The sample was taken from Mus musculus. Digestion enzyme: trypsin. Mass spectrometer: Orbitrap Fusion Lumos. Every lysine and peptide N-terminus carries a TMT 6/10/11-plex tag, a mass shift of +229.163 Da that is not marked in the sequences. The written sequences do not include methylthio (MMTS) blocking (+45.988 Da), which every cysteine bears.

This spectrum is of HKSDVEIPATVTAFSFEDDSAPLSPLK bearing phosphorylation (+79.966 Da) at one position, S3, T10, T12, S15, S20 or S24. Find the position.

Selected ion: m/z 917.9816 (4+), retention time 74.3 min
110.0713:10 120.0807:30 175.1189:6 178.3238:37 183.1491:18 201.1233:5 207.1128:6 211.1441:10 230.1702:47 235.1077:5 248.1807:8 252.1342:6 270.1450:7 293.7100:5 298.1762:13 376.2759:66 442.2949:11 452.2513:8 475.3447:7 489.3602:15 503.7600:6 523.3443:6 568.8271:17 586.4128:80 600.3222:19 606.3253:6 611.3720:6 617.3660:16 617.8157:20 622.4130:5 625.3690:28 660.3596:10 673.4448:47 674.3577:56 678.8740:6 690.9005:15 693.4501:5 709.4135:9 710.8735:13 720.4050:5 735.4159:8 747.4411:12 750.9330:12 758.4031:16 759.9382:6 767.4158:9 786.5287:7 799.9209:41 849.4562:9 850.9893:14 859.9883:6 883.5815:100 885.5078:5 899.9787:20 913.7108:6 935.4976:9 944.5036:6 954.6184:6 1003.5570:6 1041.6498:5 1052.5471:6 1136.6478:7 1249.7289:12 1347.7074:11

The assignment to S3 agrees with b6++ at 617.8157, b7++ at 674.3577 and b9++ at 758.4031, while the assignment to T10 does not. Judged by b6++ at 617.8157, b7++ at 674.3577 and b9++ at 758.4031, the fit is to S3 and not to T12. A fit to b6++ at 617.8157, b7++ at 674.3577 and b9++ at 758.4031 is obtained with S3 and not with S15. Site = S3; peptide = HKS(ph)DVEIPATVTAFSFEDDSAPLSPLK.

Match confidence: 99%
Explained peaks: Imm-H = 110.0713, Imm-F = 120.0807, int IP-CO = 183.1491, int TV = 201.1233, int FS-CO = 207.1128, int IP = 211.1441, tag ion = 230.1702, int FS = 235.1077, int PAT-H2O = 252.1342, int PAT = 270.1450, y3++ = 293.7100, int PLS = 298.1762, y1 = 376.2759, y6++ = 442.2949, y2 = 489.3602, b4++ = 503.7600, b6-H3PO4++ = 568.8271, y3 = 586.4128, b12+++ = 606.3253, b6++ = 617.8157, b7-H3PO4++ = 625.3690, y4 = 673.4448, b7++ = 674.3577, b9-H3PO4++ = 709.4135, b9++ = 758.4031, b10-H3PO4++ = 759.9382, y5 = 786.5287, b10-H2O++ = 799.9209, b11-H2O++ = 849.4562, b12-H3PO4++ = 859.9883, y6 = 883.5815, b12-H2O++ = 899.9787, b13-H2O++ = 935.4976, b13++ = 944.5036, y7 = 954.6184, y8 = 1041.6498, b15-H2O++ = 1052.5471, b6-H3PO4 = 1136.6478, b7-H3PO4 = 1249.7289, b7 = 1347.7074